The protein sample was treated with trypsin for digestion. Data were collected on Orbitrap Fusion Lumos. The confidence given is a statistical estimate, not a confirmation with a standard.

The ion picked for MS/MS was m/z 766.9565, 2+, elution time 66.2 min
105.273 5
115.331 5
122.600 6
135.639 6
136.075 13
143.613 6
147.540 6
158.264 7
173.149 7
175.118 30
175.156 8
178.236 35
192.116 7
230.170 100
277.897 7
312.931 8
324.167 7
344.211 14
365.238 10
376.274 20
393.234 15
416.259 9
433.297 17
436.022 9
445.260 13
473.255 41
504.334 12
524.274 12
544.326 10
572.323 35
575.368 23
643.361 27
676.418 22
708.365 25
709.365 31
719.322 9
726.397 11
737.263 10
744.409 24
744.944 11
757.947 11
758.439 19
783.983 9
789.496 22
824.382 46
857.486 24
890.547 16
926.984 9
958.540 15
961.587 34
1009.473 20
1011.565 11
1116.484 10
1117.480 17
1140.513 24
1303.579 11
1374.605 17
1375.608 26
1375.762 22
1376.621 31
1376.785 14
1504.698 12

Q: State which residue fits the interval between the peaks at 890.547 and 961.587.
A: The match is alanine (A): gap 71.040, residue mass 71.037.

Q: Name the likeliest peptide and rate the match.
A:
- (tmt)-NEVATLTAAGK(tmt), 99%

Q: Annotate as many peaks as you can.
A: 230.170 is cleaved tag, 344.211 is b1, 376.274 is y1, 433.297 is y2, 445.260 is a2, 473.255 is b2, 504.334 is y3, 544.326 is a3, 572.323 is b3, 575.368 is y4, 643.361 is b4, 676.418 is y5, 726.397 is b5-H2O, 744.409 is b5, 757.947 is p-H2O^2, 758.439 is p-NH3^2, 789.496 is y6, 857.486 is b6, 890.547 is y7, 958.540 is b7, 961.587 is y8, 1011.565 is b8-H2O
Probable co-eluting peptide: (tmt)-YMGQDYEQLR [z=2] - 175.118 is y1, 416.259 is y3, 524.274 is b2, 708.365 is y5, 824.382 is b5, 1116.484 is b7